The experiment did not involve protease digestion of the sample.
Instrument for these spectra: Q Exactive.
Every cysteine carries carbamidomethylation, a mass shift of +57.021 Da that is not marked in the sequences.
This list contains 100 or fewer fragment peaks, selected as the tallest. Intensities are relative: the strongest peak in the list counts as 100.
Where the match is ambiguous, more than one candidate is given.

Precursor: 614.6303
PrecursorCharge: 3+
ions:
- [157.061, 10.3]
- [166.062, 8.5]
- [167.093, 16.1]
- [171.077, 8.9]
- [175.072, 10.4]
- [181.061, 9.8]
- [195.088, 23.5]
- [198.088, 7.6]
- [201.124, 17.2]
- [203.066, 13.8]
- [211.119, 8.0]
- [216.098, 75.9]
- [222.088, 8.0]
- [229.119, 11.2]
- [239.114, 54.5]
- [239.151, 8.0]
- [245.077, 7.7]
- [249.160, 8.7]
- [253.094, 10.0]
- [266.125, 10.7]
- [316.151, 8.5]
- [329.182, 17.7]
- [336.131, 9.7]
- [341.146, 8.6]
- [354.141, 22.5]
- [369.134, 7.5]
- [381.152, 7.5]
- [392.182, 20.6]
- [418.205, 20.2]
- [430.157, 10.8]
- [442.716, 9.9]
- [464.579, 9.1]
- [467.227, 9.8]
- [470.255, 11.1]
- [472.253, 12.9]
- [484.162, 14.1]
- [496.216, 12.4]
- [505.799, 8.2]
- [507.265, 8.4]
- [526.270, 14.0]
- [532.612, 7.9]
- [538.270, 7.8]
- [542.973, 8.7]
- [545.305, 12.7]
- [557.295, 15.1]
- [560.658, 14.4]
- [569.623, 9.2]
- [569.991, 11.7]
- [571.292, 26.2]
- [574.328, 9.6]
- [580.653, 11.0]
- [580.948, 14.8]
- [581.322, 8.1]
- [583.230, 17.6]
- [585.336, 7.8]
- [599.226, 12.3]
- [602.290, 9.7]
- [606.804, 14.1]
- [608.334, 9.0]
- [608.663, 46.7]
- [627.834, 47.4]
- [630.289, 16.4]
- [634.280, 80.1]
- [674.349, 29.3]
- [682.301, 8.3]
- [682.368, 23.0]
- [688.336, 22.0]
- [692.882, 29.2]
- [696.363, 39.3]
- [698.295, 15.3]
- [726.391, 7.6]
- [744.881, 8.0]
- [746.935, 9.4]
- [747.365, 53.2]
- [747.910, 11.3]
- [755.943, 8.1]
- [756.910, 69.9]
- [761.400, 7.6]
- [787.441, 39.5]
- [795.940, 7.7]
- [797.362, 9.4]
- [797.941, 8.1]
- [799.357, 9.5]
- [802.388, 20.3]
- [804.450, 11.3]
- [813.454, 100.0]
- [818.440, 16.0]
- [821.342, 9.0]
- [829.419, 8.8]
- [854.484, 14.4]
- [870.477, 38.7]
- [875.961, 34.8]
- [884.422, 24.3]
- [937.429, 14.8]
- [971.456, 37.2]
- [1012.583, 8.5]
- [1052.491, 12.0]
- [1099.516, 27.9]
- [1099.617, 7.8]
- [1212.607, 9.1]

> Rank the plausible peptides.
THDLYIQSHISENRE (prob. 99%)

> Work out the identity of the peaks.
634.280 y5+, 239.114 b2+, 747.365 y6+, 971.456 y8+, 1099.516 y9+, 884.422 y7+, 354.141 b3+, 688.336 y11++, 392.182 internal DLY, 802.388 y13++, 418.205 y3+, 329.182 internal IQS, 630.289 b5+, 580.948 y14+++, 606.804 y10++, 442.716 y7++, 467.227 b4+, 336.131 b3-H2O+, 602.290 a5+, 1212.607 y10+, 211.119 a2+, 744.881 y12++